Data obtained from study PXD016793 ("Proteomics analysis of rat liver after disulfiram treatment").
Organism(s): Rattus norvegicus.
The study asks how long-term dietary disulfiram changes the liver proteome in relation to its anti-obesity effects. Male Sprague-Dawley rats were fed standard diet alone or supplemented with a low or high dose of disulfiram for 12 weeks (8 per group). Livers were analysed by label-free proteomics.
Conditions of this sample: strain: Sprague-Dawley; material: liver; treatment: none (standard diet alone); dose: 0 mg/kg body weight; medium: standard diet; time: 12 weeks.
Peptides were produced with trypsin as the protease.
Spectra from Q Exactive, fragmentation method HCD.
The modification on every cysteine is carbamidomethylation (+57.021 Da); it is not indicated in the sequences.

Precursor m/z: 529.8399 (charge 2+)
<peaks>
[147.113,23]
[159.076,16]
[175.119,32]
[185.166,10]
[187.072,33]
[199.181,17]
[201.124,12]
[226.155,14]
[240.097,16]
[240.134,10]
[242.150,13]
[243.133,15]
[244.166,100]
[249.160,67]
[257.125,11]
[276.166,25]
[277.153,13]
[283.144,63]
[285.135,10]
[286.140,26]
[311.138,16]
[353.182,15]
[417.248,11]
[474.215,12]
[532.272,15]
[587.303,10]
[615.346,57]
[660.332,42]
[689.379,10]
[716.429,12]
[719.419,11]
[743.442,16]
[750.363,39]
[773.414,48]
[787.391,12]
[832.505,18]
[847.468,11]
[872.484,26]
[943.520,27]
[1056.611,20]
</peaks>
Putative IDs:
- IILTAKPFR [probable, 90%]
PTMs: none; Matched intensity: 8%; Bonds covered: 3 of 8; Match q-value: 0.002; Precursor neutral mass: 1057.665 Da; Stretches of unproven order: T4-F8
Ion assignments:
175.119 → y1
199.181 → a2
719.419 → y6
832.505 → y7